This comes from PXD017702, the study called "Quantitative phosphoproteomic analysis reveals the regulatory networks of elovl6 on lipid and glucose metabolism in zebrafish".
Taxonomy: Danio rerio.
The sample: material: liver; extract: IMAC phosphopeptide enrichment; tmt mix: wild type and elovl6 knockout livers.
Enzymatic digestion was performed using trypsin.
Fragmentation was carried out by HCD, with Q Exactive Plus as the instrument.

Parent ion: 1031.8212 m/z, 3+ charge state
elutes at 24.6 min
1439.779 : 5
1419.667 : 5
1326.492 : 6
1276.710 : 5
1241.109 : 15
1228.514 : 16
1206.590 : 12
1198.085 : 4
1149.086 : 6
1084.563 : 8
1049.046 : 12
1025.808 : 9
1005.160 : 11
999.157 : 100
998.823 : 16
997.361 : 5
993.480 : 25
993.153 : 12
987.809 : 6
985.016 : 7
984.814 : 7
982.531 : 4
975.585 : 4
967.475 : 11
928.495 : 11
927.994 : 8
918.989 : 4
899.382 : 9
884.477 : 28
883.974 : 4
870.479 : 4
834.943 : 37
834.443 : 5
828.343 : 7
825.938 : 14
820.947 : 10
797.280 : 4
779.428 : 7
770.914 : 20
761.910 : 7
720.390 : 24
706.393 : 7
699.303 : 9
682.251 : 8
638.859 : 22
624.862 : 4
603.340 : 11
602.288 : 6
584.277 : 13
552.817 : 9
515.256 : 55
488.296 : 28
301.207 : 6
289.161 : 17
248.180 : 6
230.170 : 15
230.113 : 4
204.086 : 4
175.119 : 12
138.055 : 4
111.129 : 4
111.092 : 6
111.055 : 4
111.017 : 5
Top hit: [TMT6plex]-ATTK[TMT6plex]DETAYTQVSNQAEDS[Phospho]PENR (99%)
Theoretical neutral mass: 3092.4341 Da
Error: +2.5 ppm
From protein: Lysosome membrane protein 2a (scarb2a, Q8JGR8)
Residues whose order the peaks leave open: T2-D5, P20-E21
Assignments:
- y1, 175.119
- y2, 289.161
- y4, 515.256
- y5, 682.251
- y6, 797.280
- y8, 997.361
- y11, 1326.492
- b1, 301.207
- b5, 975.585
- b5 2+, 488.296
- b6 2+, 552.817
- b7 2+, 603.340
- b8, 1276.710
- b8 2+, 638.859
- b9, 1439.779
- b9 2+, 720.390
- b10 2+, 770.914
- b11 2+, 834.943
- b12 2+, 884.477
- b13 2+, 927.994
- b14 2+, 985.016
- b15 2+, 1049.046
- b16 2+, 1084.563
- b17 2+, 1149.086
- b18 2+, 1206.590
- y5-H3PO4, 584.277
- y6-H3PO4, 699.303
- y7-H3PO4, 828.343
- y8-H3PO4, 899.382
- y11-H3PO4, 1228.514
- b10-H2O 2+, 761.910
- b11-H2O 2+, 825.938
- b13-H2O 2+, 918.989
- b18-NH3 2+, 1198.085
- b19-H3PO4 2+, 1241.109
- parent-H3PO4 3+, 999.157
- parent-H2O 3+, 1025.808
- internal TQ, 230.113
- whole tag, 230.170
- b13 2+ M+1, 928.495